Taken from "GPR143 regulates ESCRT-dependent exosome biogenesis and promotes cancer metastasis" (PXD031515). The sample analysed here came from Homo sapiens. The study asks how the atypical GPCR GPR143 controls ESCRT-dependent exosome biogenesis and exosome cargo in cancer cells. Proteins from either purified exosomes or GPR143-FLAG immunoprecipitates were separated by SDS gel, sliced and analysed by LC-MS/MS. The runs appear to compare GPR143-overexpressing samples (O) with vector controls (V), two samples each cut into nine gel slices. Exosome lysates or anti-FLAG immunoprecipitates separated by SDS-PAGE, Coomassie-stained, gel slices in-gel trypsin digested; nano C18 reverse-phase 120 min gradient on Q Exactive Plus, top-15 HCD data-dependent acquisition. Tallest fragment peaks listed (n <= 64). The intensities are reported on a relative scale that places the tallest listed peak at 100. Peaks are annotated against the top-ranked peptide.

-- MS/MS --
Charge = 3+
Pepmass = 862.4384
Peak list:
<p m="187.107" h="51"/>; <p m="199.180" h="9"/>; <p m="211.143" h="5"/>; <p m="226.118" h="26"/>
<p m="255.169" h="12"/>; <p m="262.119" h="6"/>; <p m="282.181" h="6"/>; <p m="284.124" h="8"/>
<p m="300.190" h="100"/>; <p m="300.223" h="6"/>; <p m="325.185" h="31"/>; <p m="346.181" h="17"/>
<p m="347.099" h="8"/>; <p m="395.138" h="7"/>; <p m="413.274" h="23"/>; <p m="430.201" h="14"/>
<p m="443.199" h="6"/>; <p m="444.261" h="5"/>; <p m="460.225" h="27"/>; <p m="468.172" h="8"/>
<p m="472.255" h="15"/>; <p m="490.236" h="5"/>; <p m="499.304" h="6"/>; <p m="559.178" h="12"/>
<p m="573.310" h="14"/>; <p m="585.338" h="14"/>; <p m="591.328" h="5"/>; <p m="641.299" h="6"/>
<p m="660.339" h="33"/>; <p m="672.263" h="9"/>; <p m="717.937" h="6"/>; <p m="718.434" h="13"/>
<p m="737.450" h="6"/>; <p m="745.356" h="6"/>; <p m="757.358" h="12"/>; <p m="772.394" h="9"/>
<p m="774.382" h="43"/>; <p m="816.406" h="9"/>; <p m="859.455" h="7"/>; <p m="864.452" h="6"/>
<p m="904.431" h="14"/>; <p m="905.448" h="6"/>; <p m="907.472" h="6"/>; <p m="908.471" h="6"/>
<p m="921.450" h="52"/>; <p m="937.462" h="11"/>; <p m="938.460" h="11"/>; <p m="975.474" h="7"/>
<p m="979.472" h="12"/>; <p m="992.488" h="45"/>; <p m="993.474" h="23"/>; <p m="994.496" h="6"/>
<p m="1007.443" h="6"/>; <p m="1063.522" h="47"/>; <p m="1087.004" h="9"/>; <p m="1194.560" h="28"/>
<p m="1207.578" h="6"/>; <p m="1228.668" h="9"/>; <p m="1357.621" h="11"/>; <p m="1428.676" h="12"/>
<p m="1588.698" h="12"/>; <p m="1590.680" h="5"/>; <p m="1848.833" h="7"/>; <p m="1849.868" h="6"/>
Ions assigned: 346.181 (y3); 460.225 (y4); 573.310 (y5); 660.339 (y6); 774.382 (y7); 921.450 (y8); 992.488 (y9); 1063.522 (y10); 1194.560 (y11); 1357.621 (y12); 1428.676 (y13); 1588.698 (y14); 1848.833 (y16); 1087.004 (y19^2); 187.107 (b2); 300.190 (b3); 413.274 (b4); 737.450 (b7); 1228.668 (b11); 443.199 (y4-NH3); 757.358 (y7-NH3); 904.431 (y8-NH3); 282.181 (b3-H2O); 211.143 (internal LP); 226.118 (internal PQ); 262.119 (internal FN); 325.185 (internal PQV); 395.138 (internal C(+57.02)AY); 472.255 (internal PQVF); 585.338 (internal PQVFL); 745.356 (internal PQVFLC(+57.02)); 905.448 (y8-NH3+i)
Possible identities:
#1 SVILPQVFLC(+57.02)AYMAAFNSINGNR (prob. 99%)
Mods: carbamidomethylation on C10; Elemental formula: C116H181N31O32S2; Precursor error: +0.1 ppm; Intensity explained: 72%; Precursor neutral mass: 2584.293 Da; Residues whose order the peaks leave open: S1-V2, P5-V7, F8-L9, G21-R23